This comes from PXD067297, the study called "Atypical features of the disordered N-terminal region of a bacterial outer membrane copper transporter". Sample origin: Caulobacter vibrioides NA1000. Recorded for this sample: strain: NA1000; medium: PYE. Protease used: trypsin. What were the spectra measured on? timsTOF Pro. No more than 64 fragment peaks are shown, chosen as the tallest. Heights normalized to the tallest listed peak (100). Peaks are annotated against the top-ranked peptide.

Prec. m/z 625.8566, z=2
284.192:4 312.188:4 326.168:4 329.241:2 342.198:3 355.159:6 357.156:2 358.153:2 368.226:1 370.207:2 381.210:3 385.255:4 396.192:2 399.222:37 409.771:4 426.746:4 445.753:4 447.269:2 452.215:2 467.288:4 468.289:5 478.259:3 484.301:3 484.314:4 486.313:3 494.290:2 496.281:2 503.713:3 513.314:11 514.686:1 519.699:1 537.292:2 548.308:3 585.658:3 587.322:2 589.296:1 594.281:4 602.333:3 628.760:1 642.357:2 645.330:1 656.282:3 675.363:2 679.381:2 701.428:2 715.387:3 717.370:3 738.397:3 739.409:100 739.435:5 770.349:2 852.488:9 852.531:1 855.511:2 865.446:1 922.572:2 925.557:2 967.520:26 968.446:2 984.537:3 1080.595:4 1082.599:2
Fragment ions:
- 284.192: b3
- 326.168: internal DIP
- 355.159: internal PEQ
- 368.226: y3-NH3
- 370.207: y6++
- 381.210: b4-H2O
- 385.255: y3
- 399.222: b4
- 426.746: y7++
- 452.215: internal PEQP
- 494.290: b5-H2O
- 496.281: y4-NH3
- 513.314: y4
- 642.357: y5
- 738.397: b7
- 739.409: y6
- 852.488: y7
- 967.520: y8
- 1080.595: y9
ID: GLLDIPEQPLR [very high]
Modified residues: none
Intensity explained: 67%
Protein: MviM-like NAD-dependent oxidoreductase (CCNA_02094, A0A0H3CB32)
Position in protein: 131-141
Species: Caulobacter vibrioides
Precursor neutral mass: 1249.699 Da
Specificity: one end was not made by the enzyme